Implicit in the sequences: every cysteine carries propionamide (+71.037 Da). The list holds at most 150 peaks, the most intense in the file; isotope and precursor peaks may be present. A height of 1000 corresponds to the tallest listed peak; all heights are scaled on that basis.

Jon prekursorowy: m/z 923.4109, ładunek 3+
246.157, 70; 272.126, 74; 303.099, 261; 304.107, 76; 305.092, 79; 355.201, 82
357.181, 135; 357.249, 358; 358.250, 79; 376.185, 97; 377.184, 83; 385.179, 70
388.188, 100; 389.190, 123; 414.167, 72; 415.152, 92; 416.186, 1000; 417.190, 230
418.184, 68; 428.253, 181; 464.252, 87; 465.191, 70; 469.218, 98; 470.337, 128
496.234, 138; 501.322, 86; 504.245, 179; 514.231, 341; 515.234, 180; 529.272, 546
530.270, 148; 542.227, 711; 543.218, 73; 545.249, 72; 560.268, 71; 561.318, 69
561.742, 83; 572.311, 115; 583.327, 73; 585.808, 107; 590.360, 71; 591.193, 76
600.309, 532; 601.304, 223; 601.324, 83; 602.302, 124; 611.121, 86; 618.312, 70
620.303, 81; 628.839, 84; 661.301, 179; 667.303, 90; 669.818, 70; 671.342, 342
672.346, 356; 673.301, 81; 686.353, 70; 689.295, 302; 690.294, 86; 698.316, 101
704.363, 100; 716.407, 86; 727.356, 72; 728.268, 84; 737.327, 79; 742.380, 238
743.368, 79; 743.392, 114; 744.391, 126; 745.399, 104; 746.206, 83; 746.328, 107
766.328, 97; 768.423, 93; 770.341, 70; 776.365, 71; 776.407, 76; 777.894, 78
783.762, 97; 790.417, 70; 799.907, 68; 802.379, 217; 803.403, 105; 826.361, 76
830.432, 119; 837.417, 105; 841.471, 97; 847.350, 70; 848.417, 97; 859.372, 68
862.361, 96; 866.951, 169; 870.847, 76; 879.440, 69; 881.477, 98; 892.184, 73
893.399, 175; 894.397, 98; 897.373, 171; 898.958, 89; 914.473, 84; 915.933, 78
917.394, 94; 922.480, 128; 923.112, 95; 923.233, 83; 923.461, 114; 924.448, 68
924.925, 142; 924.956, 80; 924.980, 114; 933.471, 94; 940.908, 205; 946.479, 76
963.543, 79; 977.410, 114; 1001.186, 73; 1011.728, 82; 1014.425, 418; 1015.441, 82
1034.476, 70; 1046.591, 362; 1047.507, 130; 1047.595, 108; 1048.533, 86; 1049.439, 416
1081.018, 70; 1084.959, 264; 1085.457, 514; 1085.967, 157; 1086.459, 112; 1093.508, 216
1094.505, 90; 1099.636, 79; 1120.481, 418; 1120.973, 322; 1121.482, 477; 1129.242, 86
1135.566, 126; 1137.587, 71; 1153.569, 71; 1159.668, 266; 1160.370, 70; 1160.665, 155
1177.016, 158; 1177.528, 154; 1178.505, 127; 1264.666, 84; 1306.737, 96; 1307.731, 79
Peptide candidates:
  [+42.0106]-MELLAAAFSAACAVDHDSSTSESDAR (very likely, 90%)
Mods: acetylation on the N-terminus
Matched intensity: 31%
Cleavages seen: 8 of 25
Protein: Isoform 2 of Ephexin-1 (NGEF, Q8N5V2-2)
Taxon: Homo sapiens
Observed mass: 2767.211 Da
Residues whose order the peaks leave open: M1-E2, F8-A10, A11-D24, A25-R26
Fragment ions: {"246.157": "y2", "303.099": "b2", "377.184": "int. AAFS", "388.188": "a3", "416.186": "b3", "417.190": "b3 isotope", "529.272": "b4", "530.270": "b4 isotope", "572.311": "a5", "600.309": "b5", "671.342": "b6", "742.380": "b7", "917.394": "parent-H2O 3+", "1047.507": "b10", "1049.439": "y20 2+", "1084.959": "y21 2+", "1085.457": "y21 2+ isotope", "1085.967": "y21 2+ 2nd isotope", "1120.481": "y22 2+", "1120.973": "y22 2+ isotope", "1121.482": "y22 2+ 2nd isotope", "1177.016": "y23 2+"}

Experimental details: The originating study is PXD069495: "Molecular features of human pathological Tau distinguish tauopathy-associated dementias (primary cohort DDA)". The sample was obtained from Homo sapiens. The sample: material: cerebral cortex; clinical group: chronic traumatic encephalopathy; extract: sarkosyl-insoluble fraction. The proteins were cleaved with trypsin. Data acquired on timsTOF Pro.